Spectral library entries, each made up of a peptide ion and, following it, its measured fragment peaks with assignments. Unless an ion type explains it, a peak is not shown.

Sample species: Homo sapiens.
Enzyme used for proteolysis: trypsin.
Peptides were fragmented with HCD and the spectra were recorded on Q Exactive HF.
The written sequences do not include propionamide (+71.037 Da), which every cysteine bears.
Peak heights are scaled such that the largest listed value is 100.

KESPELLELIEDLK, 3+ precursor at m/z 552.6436
129.102	13	y1-H2O
130.086	5	y1-NH3
147.113	15	y1
185.093	2	internal SP
199.181	13	internal LL-CO
215.140	12	internal EL-CO
227.103	7	internal PE
227.175	8	internal LL
240.135	3	b2-H2O
242.187	3	y2-H2O
243.134	25	internal EL
245.076	4	internal ED
258.145	5	b2
260.197	36	y2
309.180	5	y5^2
314.136	6	internal ESP
338.208	5	internal ELL-H2O
340.188	11	internal PEL
342.683	3	b6^2
345.179	6	b3
356.219	8	internal ELL
357.216	3	y3-H2O
358.161	21	internal IED
375.224	18	y3
399.224	4	b7^2
427.218	8	internal SPEL
442.230	4	b4
453.270	4	internal PELL
471.246	10	internal LIED
486.256	12	y4-H2O
504.267	40	y4
543.275	2	a5
571.272	52	b5
617.350	60	y5
656.362	11	a6
666.345	13	b6-H2O
684.356	100	b6
730.434	56	y6
769.448	3	a7
779.436	5	b7-H2O
797.440	32	b7
841.466	17	y7-H2O
859.477	57	y7
908.481	5	b8-H2O
926.483	32	b8
972.562	11	y8
1039.569	9	b9
Assignment confidence: 99%

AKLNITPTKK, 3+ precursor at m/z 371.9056
84.081	56	imm(K-NH3)
86.097	100	imm(L/I)
87.056	4	imm(N)
129.102	83	y1-H2O
130.087	9	y1-NH3
147.113	22	y1
183.113	7	b2-NH3
200.139	7	b2
237.158	10	y4^2
275.210	12	y2
313.227	3	b3
321.202	6	b6^2
327.203	9	internal PTK
376.257	8	y3
410.239	8	b4-NH3
427.265	15	b4
442.267	4	internal LNIT
455.300	9	y4-H2O
473.309	56	y4
523.327	7	b5-NH3
540.353	21	b5
574.355	7	y5
Assignment confidence: 99%

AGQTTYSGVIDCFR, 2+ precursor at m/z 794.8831
112.087	9	imm(R-NH3)
120.081	17	imm(F)
136.076	22	imm(Y)
175.119	68	y1
239.115	17	b3-H2O
257.124	16	b3
322.186	8	y2
340.165	8	b4-H2O
358.173	11	b4
441.211	10	b5-H2O
496.237	23	y3
611.263	17	y4
724.340	32	y5
785.877	31	precursor-H2O^2
823.418	11	y6
880.436	46	y7
967.467	100	y8
1130.533	73	y9
1231.583	43	y10
1332.628	34	y11
Assignment confidence: 90%

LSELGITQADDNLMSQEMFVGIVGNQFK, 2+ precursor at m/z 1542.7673
294.181	8	y2
312.156	9	b3-H2O
330.166	8	b3
387.187	7	internal SELG
422.239	7	y3
472.278	5	a5
482.261	13	b5-H2O
500.273	14	b5
536.286	9	y4
593.304	63	y5
595.349	6	b6-H2O
613.361	6	b6
692.373	56	y6
805.459	11	y7
842.471	5	b8
845.454	7	y8-NH3
862.478	100	y8
913.503	6	b9
961.547	35	y9
1108.617	34	y10
1239.655	25	y11
1257.592	6	b12
1353.662	7	b13-NH3
1368.703	23	y12
1370.685	14	b13
1479.749	7	y13-NH3
1496.765	13	y13
1583.792	47	y14
1714.834	35	y15
1827.927	13	y16
1941.953	14	y17
2056.987	10	y18
2172.027	18	y19
2243.075	20	y20
2354.101	9	y21-NH3
2371.140	6	y21
2472.185	18	y22
Assignment confidence: 98%